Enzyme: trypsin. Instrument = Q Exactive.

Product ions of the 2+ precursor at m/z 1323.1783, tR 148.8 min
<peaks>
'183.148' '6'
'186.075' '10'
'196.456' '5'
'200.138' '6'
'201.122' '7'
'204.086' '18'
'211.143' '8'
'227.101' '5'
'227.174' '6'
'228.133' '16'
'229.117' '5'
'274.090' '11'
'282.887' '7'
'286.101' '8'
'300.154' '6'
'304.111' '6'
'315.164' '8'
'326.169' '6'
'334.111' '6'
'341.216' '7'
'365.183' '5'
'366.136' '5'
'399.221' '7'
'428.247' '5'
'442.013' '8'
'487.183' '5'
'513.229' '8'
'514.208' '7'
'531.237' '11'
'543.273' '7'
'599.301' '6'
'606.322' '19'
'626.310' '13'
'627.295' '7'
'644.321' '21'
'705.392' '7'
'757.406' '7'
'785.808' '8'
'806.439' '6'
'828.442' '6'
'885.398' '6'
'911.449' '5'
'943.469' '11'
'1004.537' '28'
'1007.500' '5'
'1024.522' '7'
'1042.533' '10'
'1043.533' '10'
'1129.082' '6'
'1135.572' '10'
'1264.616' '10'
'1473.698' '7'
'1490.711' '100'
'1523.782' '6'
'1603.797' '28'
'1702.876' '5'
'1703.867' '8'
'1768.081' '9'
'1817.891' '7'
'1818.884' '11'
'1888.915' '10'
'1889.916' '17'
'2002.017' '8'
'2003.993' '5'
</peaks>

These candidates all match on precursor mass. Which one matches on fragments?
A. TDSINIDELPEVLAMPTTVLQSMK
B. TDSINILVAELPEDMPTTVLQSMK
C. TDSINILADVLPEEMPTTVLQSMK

C (TDSINILADVLPEEMPTTVLQSMK).

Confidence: very strong
Annotation:
* 183.148 = internal LP-CO
* 200.138 = internal IN-CO
* 201.122 = internal SI
* 211.143 = internal LP
* 227.101 = internal PE
* 227.174 = internal IL
* 228.133 = internal IN
* 286.101 = b3-H2O
* 300.154 = internal LAD
* 304.111 = b3
* 315.164 = internal SIN
* 341.216 = internal INI
* 365.183 = y3
* 399.221 = internal LADV
* 428.247 = internal SINI
* 487.183 = internal PEEM
* 513.229 = b5-H2O
* 514.208 = b5-NH3
* 531.237 = b5
* 606.322 = y5
* 626.310 = b6-H2O
* 627.295 = b6-NH3
* 644.321 = b6
* 705.392 = y6
* 757.406 = b7
* 806.439 = y7
* 828.442 = b8
* 943.469 = b9
* 1004.537 = y9
* 1024.522 = b10-H2O
* 1042.533 = b10
* 1043.533 = b10 iso1
* 1135.572 = y10
* 1264.616 = y11
* 1473.698 = y13-NH3
* 1490.711 = y13
* 1603.797 = y14
* 1702.876 = y15
* 1703.867 = y15 iso1
* 1817.891 = y16
* 1818.884 = y16 iso1
* 1888.915 = y17
* 1889.916 = y17 iso1
* 2002.017 = y18